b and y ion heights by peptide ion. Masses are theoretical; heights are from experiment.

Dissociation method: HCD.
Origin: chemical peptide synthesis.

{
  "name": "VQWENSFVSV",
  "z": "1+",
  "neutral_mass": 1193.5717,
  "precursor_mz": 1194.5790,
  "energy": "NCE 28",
  "ions": [[205.118, 8, "y2"], [228.134, 100, "b2"], [304.187, 5, "y3"], [414.214, 59, "b3"], [451.255, 7, "y4"], [543.256, 66, "b4"], [652.330, 10, "y6"], [657.299, 40, "b5"], [744.331, 77, "b6"], [781.373, 8, "y7"], [891.400, 98, "b7"], [967.452, 25, "y8"], [990.468, 76, "b8"], [1077.500, 16, "b9"]]
}

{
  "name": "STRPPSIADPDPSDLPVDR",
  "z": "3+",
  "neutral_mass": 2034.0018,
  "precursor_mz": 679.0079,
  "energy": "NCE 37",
  "ions": [[175.119, 72, "y1"], [189.087, 11, "b2"], [243.637, 5, "y4^2"], [270.150, 10, "b5^2"], [290.146, 7, "y2"], [345.188, 27, "b3"], [389.214, 5, "y3"], [405.727, 5, "b8^2"], [442.241, 4, "b4"], [449.735, 38, "y8^2"], [486.267, 86, "y4"], [555.775, 6, "y10^2"], [599.351, 95, "y5"], [626.326, 26, "b6"], [714.378, 35, "y6"], [739.410, 20, "b7"], [801.410, 49, "y7"], [810.447, 18, "b8"], [898.463, 97, "y8"], [925.474, 100, "b9"], [1013.490, 16, "y9"], [1110.543, 9, "y10"], [1137.553, 25, "b11"], [1225.570, 4, "y11"]]
}

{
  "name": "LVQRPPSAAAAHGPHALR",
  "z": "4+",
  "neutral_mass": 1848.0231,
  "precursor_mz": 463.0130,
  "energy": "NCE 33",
  "ions": [[175.119, 29, "y1"], [213.160, 15, "b2"], [248.653, 7, "y4^2"], [249.163, 9, "b4^2"], [325.690, 11, "y6^2"], [359.240, 9, "y3"], [394.220, 35, "y7^2"], [429.738, 14, "y8^2"], [451.578, 7, "y14^3"], [451.918, 4, "b14^3"], [465.257, 11, "y9^2"], [500.775, 11, "y10^2"], [503.611, 7, "y15^3"], [536.294, 4, "y11^2"], [546.297, 100, "y16^3"], [579.320, 43, "y17^3"], [579.810, 6, "y12^2"], [593.352, 40, "y5"], [628.336, 9, "y13^2"], [628.847, 7, "b13^2"], [650.373, 78, "y6"], [676.863, 21, "y14^2"], [787.432, 26, "y7"], [858.469, 9, "y8"], [929.506, 5, "y9"]]
}

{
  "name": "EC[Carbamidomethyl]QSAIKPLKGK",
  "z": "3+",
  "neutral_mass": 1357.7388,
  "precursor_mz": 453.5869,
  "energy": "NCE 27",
  "ions": [[147.113, 10, "y1"], [204.134, 16, "y2"], [271.687, 15, "y5^2"], [335.734, 19, "y6^2"], [427.795, 19, "y8^2"], [471.311, 100, "y9^2"], [535.340, 62, "y10^2"], [542.366, 50, "y5"], [615.355, 15, "y11^2"], [670.461, 16, "y6"]]
}

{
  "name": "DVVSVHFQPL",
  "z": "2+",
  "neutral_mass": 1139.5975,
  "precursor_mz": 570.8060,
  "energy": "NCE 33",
  "ions": [[132.102, 2, "y1"], [215.103, 34, "b2"], [229.155, 100, "y2"], [314.171, 5, "b3"], [357.213, 2, "y3"], [401.203, 3, "b4"], [500.271, 1, "b5"], [637.330, 13, "b6"], [641.341, 5, "y5"], [740.409, 2, "y6"], [784.399, 11, "b7"], [827.441, 8, "y7"], [912.457, 15, "b8"], [926.509, 10, "y8"]]
}

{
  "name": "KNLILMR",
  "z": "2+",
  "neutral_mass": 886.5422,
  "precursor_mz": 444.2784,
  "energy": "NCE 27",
  "ions": [[175.119, 9, "y1"], [243.145, 6, "b2"], [306.159, 6, "y2"], [323.209, 1, "y5^2"], [356.229, 6, "b3"], [380.231, 1, "y6^2"], [419.243, 26, "y3"], [469.313, 3, "b4"], [532.328, 33, "y4"], [582.397, 2, "b5"], [645.412, 48, "y5"], [713.438, 1, "b6"], [759.455, 100, "y6"]]
}

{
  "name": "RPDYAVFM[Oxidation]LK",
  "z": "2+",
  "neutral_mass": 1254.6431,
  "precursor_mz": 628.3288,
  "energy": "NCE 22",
  "ions": [[147.113, 35, "y1"], [254.161, 44, "b2"], [260.197, 17, "y2"], [369.188, 100, "b3"], [498.734, 44, "b8^2"], [554.301, 15, "y4"], [555.276, 14, "b9^2"], [702.357, 21, "b6"], [849.425, 20, "b7"], [887.470, 68, "y7"], [996.461, 23, "b8"], [1002.496, 44, "y8"], [1099.549, 22, "y9"], [1109.545, 44, "b9"]]
}

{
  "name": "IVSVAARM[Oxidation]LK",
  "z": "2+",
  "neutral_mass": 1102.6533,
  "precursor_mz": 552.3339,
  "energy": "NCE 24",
  "ions": [[147.113, 22, "y1"], [213.160, 44, "b2"], [260.197, 5, "y2"], [300.192, 13, "b3"], [353.207, 5, "y6^2"], [399.260, 8, "b4"], [422.739, 5, "b8^2"], [446.258, 64, "y8^2"], [495.792, 29, "y9^2"], [634.370, 16, "y5"], [705.408, 30, "y6"], [891.508, 100, "y8"], [957.555, 19, "b9"]]
}

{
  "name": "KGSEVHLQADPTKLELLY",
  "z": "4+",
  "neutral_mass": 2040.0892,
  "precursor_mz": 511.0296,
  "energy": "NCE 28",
  "ions": [[137.081, 2, "b3^2"], [182.081, 100, "y1"], [295.165, 8, "y2"], [376.208, 1, "b7^2"], [440.238, 5, "b8^2"], [475.756, 5, "b9^2"], [501.267, 2, "b5"], [502.275, 8, "b14^3"], [533.270, 17, "b10^2"], [545.290, 13, "b15^3"], [582.984, 43, "b16^3"], [620.679, 21, "b17^3"], [632.320, 10, "b12^2"], [638.326, 4, "b6"], [638.339, 4, "y17^3"], [696.367, 5, "b13^2"], [751.410, 2, "b7"], [752.910, 7, "b14^2"], [817.431, 6, "b15^2"], [873.973, 10, "b16^2"], [1065.532, 3, "b10"]]
}

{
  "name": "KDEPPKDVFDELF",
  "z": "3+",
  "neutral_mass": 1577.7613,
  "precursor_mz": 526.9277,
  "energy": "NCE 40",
  "ions": [[166.086, 100, "y1"], [244.129, 9, "b2"], [279.170, 7, "y2"], [348.190, 1, "b6^2"], [373.172, 18, "b3"], [405.703, 6, "b7^2"], [455.237, 4, "b8^2"], [470.225, 6, "b4"], [528.772, 2, "b9^2"], [567.277, 4, "b5"], [586.285, 8, "b10^2"], [695.372, 4, "b6"], [810.399, 6, "b7"], [909.468, 5, "b8"], [1056.536, 2, "b9"], [1171.563, 1, "b10"], [1300.606, 2, "b11"]]
}